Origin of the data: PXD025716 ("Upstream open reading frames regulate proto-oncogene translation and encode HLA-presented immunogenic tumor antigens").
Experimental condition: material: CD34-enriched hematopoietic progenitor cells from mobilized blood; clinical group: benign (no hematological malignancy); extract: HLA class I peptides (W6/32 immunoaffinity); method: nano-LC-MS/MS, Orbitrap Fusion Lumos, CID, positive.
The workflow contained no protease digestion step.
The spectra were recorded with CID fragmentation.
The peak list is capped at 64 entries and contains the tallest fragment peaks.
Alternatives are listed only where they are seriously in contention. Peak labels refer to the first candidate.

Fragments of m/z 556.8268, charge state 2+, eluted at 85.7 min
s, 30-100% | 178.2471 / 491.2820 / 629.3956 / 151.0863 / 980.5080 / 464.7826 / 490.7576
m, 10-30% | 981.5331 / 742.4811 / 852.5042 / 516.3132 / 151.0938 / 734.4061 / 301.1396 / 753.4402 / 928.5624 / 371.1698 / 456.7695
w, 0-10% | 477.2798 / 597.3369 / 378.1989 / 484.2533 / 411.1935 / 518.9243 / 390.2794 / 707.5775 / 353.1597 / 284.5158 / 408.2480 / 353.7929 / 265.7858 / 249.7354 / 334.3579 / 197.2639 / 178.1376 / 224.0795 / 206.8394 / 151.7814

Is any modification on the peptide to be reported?
Negative.

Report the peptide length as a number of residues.
Its length is 9 residues.

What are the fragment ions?
mz,ion
353.1597,b3-H2O
371.1698,b3
464.7826,y7++
484.2533,b4
491.2820,b8++
516.3132,y4
597.3369,b5
629.3956,y5
742.4811,y6
753.4402,b6
852.5042,b7
928.5624,y7

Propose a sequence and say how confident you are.
SPWLLRVEL
Confidence: 0.99
Likely interfering peptide: TYLPQTYII/2 at m/z 556.30, with b3 378.1989, y3 408.2480, y6 734.4061, b8 980.5080